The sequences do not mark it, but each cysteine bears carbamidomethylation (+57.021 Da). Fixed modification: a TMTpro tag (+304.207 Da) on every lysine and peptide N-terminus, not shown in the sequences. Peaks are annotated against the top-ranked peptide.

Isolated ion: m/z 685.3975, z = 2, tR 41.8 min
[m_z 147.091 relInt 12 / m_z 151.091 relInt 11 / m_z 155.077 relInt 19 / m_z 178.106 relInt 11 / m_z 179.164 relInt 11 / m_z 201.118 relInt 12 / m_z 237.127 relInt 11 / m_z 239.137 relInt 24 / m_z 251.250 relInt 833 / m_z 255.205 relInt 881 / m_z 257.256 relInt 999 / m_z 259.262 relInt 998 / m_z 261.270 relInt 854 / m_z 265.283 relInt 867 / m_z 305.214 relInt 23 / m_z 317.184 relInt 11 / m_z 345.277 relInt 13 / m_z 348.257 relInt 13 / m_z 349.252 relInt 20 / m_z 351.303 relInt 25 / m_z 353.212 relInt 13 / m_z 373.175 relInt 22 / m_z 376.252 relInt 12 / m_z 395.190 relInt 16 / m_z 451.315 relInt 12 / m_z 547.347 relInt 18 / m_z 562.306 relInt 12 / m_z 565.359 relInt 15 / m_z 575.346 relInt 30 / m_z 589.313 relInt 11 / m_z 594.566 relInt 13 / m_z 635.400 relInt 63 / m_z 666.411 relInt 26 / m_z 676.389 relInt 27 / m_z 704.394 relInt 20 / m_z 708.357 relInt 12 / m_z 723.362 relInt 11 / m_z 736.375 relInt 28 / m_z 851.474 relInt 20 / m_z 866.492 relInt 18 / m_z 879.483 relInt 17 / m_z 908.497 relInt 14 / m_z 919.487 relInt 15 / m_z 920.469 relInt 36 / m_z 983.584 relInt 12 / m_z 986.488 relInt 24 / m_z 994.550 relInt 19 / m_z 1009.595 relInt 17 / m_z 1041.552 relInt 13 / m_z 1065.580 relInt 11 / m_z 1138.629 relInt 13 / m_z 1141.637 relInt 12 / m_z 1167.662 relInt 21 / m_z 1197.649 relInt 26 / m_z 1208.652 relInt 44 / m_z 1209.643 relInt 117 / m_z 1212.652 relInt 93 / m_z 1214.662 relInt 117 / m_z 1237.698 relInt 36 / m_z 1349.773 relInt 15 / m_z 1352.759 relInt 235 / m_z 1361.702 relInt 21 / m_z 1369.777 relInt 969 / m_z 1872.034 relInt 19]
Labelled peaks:
- y1 +K, 451.315
- y2 +N, 565.359
- y3 +T, 666.411
- y5 +AE, 866.492
- y6 +Q, 994.550
- b1 +A, 376.252
- b3 +QA, 575.346
- b4 +E, 704.394
- b6 +TN, 919.487
- a1, 348.257
- a3, 547.347
- precursor-H2O^2, 676.389
- whole tag, 305.214
Leading candidate: AQAETNK
Estimated confidence: 0.90
Mods: only the fixed ones
Molecular formula: C46[13C]14H102N12[15N]4O19
Monoisotopic mass: 1368.7858 Da
Error: -3.9 ppm
Share of listed intensity explained: 3%
Bond coverage: 6 of 6
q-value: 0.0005

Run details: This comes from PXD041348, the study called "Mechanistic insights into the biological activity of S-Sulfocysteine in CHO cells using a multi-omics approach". Taxonomy: Cricetulus griseus. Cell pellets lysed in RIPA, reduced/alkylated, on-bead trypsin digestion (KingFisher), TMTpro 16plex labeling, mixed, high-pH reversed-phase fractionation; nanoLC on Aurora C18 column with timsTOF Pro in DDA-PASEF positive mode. Proteolysis: trypsin. Analysis was carried out on timsTOF Pro.